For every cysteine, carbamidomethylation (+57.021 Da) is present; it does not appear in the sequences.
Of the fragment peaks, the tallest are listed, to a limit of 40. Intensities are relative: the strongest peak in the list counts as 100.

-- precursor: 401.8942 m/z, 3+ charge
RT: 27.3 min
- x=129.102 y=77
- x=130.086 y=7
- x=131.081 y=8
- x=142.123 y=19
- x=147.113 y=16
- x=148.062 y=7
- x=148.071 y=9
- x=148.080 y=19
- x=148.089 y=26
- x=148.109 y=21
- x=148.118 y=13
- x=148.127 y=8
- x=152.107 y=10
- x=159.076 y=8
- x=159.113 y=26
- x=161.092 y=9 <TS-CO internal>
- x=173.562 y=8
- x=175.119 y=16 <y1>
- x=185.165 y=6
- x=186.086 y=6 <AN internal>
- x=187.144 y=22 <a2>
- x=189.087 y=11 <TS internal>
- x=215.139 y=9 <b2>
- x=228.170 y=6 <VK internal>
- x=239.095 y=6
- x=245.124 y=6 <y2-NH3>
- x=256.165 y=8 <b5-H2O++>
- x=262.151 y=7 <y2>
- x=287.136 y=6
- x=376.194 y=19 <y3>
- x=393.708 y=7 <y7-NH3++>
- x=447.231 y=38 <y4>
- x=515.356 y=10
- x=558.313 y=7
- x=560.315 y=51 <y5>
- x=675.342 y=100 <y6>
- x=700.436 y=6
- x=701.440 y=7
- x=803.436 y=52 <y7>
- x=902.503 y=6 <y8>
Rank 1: LTSVKDIANSR [0.99]
Modified residues: none
Formula: C50H90N16O18
Theoretical neutral mass: 1202.6619 Da
Share of listed intensity explained: 53%
Bonds covered: 9 of 10
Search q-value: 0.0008
Precursor neutral mass: 1202.661 Da

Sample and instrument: Digest: trypsin. Data were collected on Orbitrap Fusion.